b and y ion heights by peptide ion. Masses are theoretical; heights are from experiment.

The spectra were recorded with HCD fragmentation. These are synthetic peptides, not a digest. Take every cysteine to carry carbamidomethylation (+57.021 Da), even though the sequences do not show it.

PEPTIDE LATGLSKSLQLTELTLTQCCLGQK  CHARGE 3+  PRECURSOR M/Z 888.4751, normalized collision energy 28
<pre>
147.113: 18 y1
185.128: 20 b2
275.171: 6 y2
286.176: 6 b3
332.193: 41 y3
343.198: 8 b4
445.277: 8 y4
456.282: 13 b5
497.726: 9 y8^2
500.295: 9 b10^2
543.314: 6 b6
554.268: 7 y9^2
605.308: 19 y5
607.361: 12 b12^2
671.409: 6 b7
671.882: 26 b13^2
728.424: 12 b14^2
758.441: 4 b8
765.338: 47 y6
778.948: 23 b15^2
835.490: 5 b16^2
886.014: 5 b17^2
893.397: 36 y7
994.444: 100 y8
999.583: 18 b10
1107.529: 32 y9
1112.667: 12 b11
1208.576: 42 y10
1213.715: 11 b12
1321.660: 11 y11
1342.758: 11 b13
1455.842: 7 b14
</pre>

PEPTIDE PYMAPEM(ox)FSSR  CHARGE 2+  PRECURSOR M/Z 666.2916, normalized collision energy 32
<pre>
175.119: 9 y1
261.123: 100 b2
392.164: 47 b3
435.195: 21 y7^2
463.201: 15 b4
470.713: 5 y8^2
496.251: 3 y4
643.287: 4 y5
869.382: 81 y7
940.419: 34 y8
1071.460: 45 y9
1234.523: 16 y10
</pre>

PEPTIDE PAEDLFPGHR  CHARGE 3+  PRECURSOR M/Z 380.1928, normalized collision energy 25
<pre>
156.593: 1 y2^2
169.097: 4 b2
175.119: 6 y1
185.103: 1 y3^2
233.630: 55 y4^2
298.140: 10 b3
307.164: 3 y5^2
312.178: 3 y2
363.706: 1 y6^2
369.199: 18 y3
413.167: 30 b4
421.219: 1 y7^2
466.252: 100 y4
485.741: 1 y8^2
521.259: 1 y9^2
526.251: 36 b5
613.320: 2 y5
673.319: 3 b6
726.405: 1 y6
841.432: 1 y7
</pre>

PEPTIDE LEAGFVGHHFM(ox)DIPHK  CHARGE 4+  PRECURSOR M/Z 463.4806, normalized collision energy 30
<pre>
147.113: 40 y1
191.116: 4 y3^2
243.134: 70 b2
247.658: 3 y4^2
284.172: 31 y2
305.171: 2 y5^2
314.171: 5 b3
371.193: 6 b4
378.689: 2 y6^2
381.224: 100 y3
412.198: 3 y10^3
445.221: 11 y11^3
452.223: 6 y7^2
453.205: 3 b12^3
494.243: 10 y12^3
494.309: 27 y4
513.250: 19 y13^3
518.261: 8 b5
520.753: 29 y8^2
536.930: 16 y14^3
548.272: 4 b10^2
568.937: 2 b15^3
589.282: 19 y9^2
617.793: 84 y10^2
667.327: 54 y11^2
674.351: 2 b7
679.303: 5 b12^2
740.861: 8 y12^2
756.371: 8 y6
769.372: 25 y13^2
804.891: 4 y14^2
903.439: 9 y7
</pre>

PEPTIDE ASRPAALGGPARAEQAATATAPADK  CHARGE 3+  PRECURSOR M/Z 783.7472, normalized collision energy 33
<pre>
147.113: 18 y1
262.140: 46 y2
315.178: 28 b3
333.177: 14 y3
430.230: 100 y4
501.267: 16 y5
653.355: 16 b14^2
717.384: 15 b15^2
752.903: 22 b16^2
774.399: 11 y8
788.421: 23 b17^2
838.945: 17 b18^2
874.464: 13 b19^2
916.473: 27 y10
924.987: 64 b20^2
960.506: 83 b21^2
1044.532: 10 y11
1044.551: 10 b23^2
1102.064: 23 b24^2
</pre>

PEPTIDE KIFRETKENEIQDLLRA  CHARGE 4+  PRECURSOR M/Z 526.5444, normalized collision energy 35
<pre>
180.124: 1 y3^2
236.666: 6 y4^2
242.186: 5 b2
246.156: 23 y2
273.182: 1 b4^2
294.179: 1 y5^2
337.703: 1 b5^2
344.866: 1 b8^3
358.208: 6 y6^2
359.240: 63 y3
382.880: 2 b9^3
388.227: 5 b6^2
389.255: 1 b3
414.751: 2 y7^2
425.895: 12 b10^3
443.577: 9 y11^3
463.589: 14 b11^3
472.324: 64 y4
479.272: 1 y8^2
506.275: 4 b12^3
516.795: 5 b8^2
544.618: 4 b13^3
572.308: 7 y14^3
573.817: 11 b9^2
587.351: 100 y5
621.330: 14 y15^3
638.338: 56 b10^2
659.025: 6 y16^3
664.862: 1 y11^2
672.041: 1 b16^3
674.398: 1 b5
694.880: 20 b11^2
715.410: 90 y6
758.910: 1 b12^2
775.446: 4 b6
816.423: 5 b13^2
828.494: 4 y7
903.541: 1 b7
1032.584: 1 b8
</pre>

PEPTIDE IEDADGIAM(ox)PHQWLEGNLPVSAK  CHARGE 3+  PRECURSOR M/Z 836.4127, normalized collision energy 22
<pre>
147.113: 12 y1
243.134: 81 b2
305.182: 8 y3
358.161: 29 b3
429.198: 22 b4
501.303: 13 y5
544.225: 23 b5
601.246: 12 b6
714.330: 25 b7
788.418: 56 y14^2
861.935: 31 y15^2
897.454: 85 y16^2
932.403: 12 b9
953.996: 21 y17^2
982.507: 45 y18^2
1040.020: 48 y19^2
1075.539: 31 y20^2
1133.052: 100 y21^2
</pre>

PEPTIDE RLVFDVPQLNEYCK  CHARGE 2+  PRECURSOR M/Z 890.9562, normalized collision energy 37
<pre>
147.113: 10 y1
270.192: 2 b2
307.143: 41 y2
369.261: 4 b3
414.242: 2 b7^2
470.207: 13 y3
478.272: 1 b8^2
516.329: 4 b4
534.814: 1 b9^2
599.249: 4 y4
631.356: 100 b5
656.356: 2 b11^2
730.425: 50 b6
826.376: 3 y6
827.477: 2 b7
955.536: 26 b8
1051.488: 6 y8
1068.620: 7 b9
1150.556: 1 y9
1182.663: 7 b10
1311.706: 11 b11
1474.769: 2 b12
</pre>

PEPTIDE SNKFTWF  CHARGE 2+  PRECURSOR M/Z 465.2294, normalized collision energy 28
<pre>
166.086: 100 y1
202.082: 12 b2
330.177: 6 b3
352.166: 15 y2
382.690: 1 b6^2
453.213: 2 y3
477.246: 7 b4
578.293: 23 b5
600.282: 3 y4
728.377: 20 y5
764.373: 13 b6
842.420: 5 y6
</pre>

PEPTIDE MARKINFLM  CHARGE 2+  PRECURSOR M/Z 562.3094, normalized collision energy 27
<pre>
150.058: 10 y1
203.085: 5 b2
263.142: 14 y2
357.708: 3 b6^2
359.186: 4 b3
410.211: 1 y3
431.242: 32 b7^2
487.281: 3 b4
487.784: 100 b8^2
496.789: 13 y8^2
600.365: 13 b5
714.408: 17 b6
861.476: 19 b7
921.534: 2 y7
974.560: 6 b8
992.571: 2 y8
</pre>

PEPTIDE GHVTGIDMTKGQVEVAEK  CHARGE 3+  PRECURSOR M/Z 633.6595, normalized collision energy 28
<pre>
147.113: 14 y1
195.088: 100 b2
276.155: 9 y2
294.156: 40 b3
340.672: 1 b7^2
347.193: 11 y3
395.204: 10 b4
446.261: 10 y4
452.225: 4 b5
456.716: 2 b9^2
494.277: 9 y9^2
544.801: 4 y10^2
549.274: 1 b11^2
565.309: 9 b6
575.304: 6 y5
610.321: 16 y11^2
613.303: 5 b12^2
662.838: 2 b13^2
667.835: 11 y12^2
674.372: 8 y6
680.336: 14 b7
724.377: 6 y13^2
727.359: 8 b14^2
752.887: 30 y14^2
776.893: 5 b15^2
802.430: 6 y7
803.411: 87 y15^2
811.377: 10 b8
852.945: 82 y16^2
859.452: 42 y8
876.933: 3 b17^2
912.424: 11 b9
987.547: 12 y9
1088.595: 6 y10
1219.635: 2 y11
1334.662: 3 y12
</pre>